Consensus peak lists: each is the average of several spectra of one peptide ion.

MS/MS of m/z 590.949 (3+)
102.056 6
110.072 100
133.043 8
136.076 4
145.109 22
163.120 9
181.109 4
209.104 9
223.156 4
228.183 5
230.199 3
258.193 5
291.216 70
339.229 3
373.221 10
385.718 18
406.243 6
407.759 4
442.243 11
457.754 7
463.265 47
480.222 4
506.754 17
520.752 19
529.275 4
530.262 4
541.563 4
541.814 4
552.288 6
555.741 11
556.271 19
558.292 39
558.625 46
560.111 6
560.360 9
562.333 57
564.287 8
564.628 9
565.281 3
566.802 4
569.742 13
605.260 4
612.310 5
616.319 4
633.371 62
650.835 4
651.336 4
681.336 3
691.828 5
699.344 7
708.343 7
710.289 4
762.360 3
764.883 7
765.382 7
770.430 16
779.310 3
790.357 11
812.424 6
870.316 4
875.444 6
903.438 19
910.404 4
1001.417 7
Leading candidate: [iTRAQ4plex]-LDS[Phospho]STC[Carbamidomethyl]LHAVGDK[iTRAQ4plex] [likely]; [iTRAQ4plex]-LDSS[Phospho]TC[Carbamidomethyl]LHAVGDK[iTRAQ4plex] [unlikely]
Source protein: Glutamine--fructose-6-phosphate aminotransferase [isomerizing] 2 (Gfpt2, Q9Z2Z9)
Protein positions: 242-254
Assigned peaks for the leading candidate:
102.056 6 ?
110.072 100 imm H
133.043 8 imm C(cam)
136.076 4 ?
145.109 22 cleaved tag
163.120 9 ?
181.109 4 int(HA-CO)
209.104 9 int(HA)
223.156 4 ?
228.183 5 ?
230.199 3 a1
258.193 5 b1
291.216 70 y1
339.229 3 ?
373.221 10 b2
385.718 18 y6++
406.243 6 y2
407.759 4 ?
442.243 11 ?
457.754 7 ?
463.265 47 y3
480.222 4 ?
506.754 17 ?
520.752 19 b8-H3PO4++
529.275 4 b4-H3PO4
530.262 4 ?
541.563 4 ?
541.814 4 ?
552.288 6 ?
555.741 11 ?
556.271 19 b9-H3PO4++
558.292 39 parent-H3PO4+++
558.625 46 parent-H3PO4+++ 13C
560.111 6 ?
560.360 9 ?
562.333 57 y4
564.287 8 y9-NH3++
564.628 9 ?
565.281 3 ?
566.802 4 ?
569.742 13 b8++
605.260 4 b9++
612.310 5 ?
616.319 4 y10++
633.371 62 y5
650.835 4 ?
651.336 4 ?
681.336 3 ?
691.828 5 b12-H3PO4++
699.344 7 ?
708.343 7 y12-H3PO4++
710.289 4 b5-H2O
762.360 3 ?
764.883 7 ?
765.382 7 ?
770.430 16 y6
779.310 3 ?
790.357 11 b6-H3PO4
812.424 6 ?
870.316 4 b6-H2O
875.444 6 ?
903.438 19 b7-H3PO4
910.404 4 ?
1001.417 7 b7

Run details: The specimen is from Mus musculus. Fragmented using HCD.